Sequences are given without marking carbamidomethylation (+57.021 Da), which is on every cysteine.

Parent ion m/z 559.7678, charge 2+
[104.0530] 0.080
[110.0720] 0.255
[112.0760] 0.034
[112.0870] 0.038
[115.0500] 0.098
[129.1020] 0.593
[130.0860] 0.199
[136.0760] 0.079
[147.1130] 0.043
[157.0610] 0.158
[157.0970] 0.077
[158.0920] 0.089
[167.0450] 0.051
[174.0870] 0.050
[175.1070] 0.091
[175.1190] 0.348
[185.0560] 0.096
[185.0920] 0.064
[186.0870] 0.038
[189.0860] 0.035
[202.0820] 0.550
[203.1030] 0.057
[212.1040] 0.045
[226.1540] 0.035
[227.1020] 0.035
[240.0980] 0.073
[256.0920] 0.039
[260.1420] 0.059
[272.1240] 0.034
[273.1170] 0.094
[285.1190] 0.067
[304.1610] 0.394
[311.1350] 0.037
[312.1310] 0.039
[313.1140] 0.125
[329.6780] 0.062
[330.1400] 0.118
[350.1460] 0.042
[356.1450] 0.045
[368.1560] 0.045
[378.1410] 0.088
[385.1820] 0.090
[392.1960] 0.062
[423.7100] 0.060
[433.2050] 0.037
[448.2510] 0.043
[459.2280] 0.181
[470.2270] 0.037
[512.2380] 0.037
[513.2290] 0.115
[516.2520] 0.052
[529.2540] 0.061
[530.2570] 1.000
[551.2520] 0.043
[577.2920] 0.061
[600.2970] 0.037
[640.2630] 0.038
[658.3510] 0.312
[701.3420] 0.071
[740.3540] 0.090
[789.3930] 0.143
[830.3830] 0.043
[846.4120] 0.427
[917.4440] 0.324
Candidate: SNAGPSMAVER - 70%; or SANGPSMAVER - 5%
Two adjacent residues could be the other way round.
Neutral mass: 1117.521 Da
Peak labels for the first candidate:
* 104.0530 = Imm-M
* 112.0870 = Imm-R-NH3
* 157.0970 = int(PS-CO)
* 158.0920 = y1-NH3
* 174.0870 = a2
* 175.1190 = y1
* 185.0560 = b2-NH3
* 185.0920 = int(PS)
* 186.0870 = int(NA)
* 202.0820 = b2
* 256.0920 = b3-NH3
* 273.1170 = b3
* 304.1610 = y2
* 312.1310 = b4-H2O
* 313.1140 = b4-NH3
* 330.1400 = b4
* 423.7100 = y8++
* 459.2280 = y9++
* 516.2520 = y10++
* 551.2520 = precursor-NH3++
* 789.3930 = y7
* 846.4120 = y8
* 917.4440 = y9

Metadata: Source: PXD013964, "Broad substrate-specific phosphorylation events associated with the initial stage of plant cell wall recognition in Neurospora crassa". In terms of species, the sample is from Neurospora crassa. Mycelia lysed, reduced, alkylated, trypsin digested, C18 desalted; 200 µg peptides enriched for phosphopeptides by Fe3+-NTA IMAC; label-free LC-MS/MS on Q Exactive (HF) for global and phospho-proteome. The sample: strain: FGSC 2489; genotype: wild type; medium: Vogel's salts, pre-grown on 2% sucrose; treatment: glucomannodextrins; dose: 2 mM; time: 2 minute. Digestion of the proteins employed trypsin.